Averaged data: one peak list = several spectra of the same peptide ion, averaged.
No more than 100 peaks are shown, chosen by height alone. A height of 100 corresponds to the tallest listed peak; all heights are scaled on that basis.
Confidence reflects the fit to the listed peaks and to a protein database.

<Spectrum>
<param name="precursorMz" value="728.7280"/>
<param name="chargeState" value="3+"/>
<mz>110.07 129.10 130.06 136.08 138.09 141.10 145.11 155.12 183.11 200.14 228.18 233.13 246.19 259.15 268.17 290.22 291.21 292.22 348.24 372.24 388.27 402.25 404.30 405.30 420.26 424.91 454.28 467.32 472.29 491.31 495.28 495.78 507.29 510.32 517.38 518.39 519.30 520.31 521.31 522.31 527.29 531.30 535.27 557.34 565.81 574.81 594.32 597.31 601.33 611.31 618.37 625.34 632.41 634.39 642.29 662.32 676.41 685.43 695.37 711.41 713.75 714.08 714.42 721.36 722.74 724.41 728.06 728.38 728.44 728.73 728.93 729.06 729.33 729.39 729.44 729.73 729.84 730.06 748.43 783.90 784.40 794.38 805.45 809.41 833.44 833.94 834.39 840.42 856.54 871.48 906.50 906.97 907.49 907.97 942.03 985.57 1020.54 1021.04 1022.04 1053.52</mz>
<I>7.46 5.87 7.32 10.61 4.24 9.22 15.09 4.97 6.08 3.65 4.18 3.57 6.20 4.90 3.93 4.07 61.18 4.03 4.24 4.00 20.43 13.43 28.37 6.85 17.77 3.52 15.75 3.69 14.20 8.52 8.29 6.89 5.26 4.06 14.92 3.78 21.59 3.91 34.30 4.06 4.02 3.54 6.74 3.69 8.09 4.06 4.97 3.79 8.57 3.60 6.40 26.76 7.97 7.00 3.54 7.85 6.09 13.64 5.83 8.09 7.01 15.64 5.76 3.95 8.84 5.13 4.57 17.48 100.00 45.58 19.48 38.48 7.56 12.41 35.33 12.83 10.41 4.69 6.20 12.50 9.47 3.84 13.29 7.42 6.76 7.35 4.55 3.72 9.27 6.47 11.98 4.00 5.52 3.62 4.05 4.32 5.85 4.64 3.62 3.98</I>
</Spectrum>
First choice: [iTRAQ4plex]-NLFVGSC[Carbamidomethyl]NEK[iTRAQ4plex]DDIIK[iTRAQ4plex] (99%)
Modified residues: an iTRAQ 4-plex tag on the N-terminus, carbamidomethylation on C7, an iTRAQ 4-plex tag on K10 and an iTRAQ 4-plex tag on K15
Elemental formula: C87[13C]9H158N23[15N]3O29S
Theoretical neutral mass: 2183.1622 Da
Intensity explained: 34%
Stretches of unproven order: G5-E9, K10-D11
Peak assignments:
291.21: y1+
404.30: y2+
517.38: y3+
632.41: y4+
510.32: y6++
783.90: y11++
833.44: y12++
906.97: y13++
259.15: b1+
372.24: b2+
519.30: b3+
618.37: b4+
834.39: b12++
601.33: b4-NH3+
491.31: a3+
728.73: precursor+++
145.11: cleaved tag
292.22: y1+ M+1
405.30: y2+ M+1
518.39: y3+ M+1
520.31: b3+ M+1
729.06: precursor+++ M+1
729.39: precursor+++ M+2
729.73: precursor+++ M+3
784.40: y11++ M+1
833.94: y12++ M+1

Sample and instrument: Origin (species): Plasmodium falciparum. Ion dissociation was performed by HCD.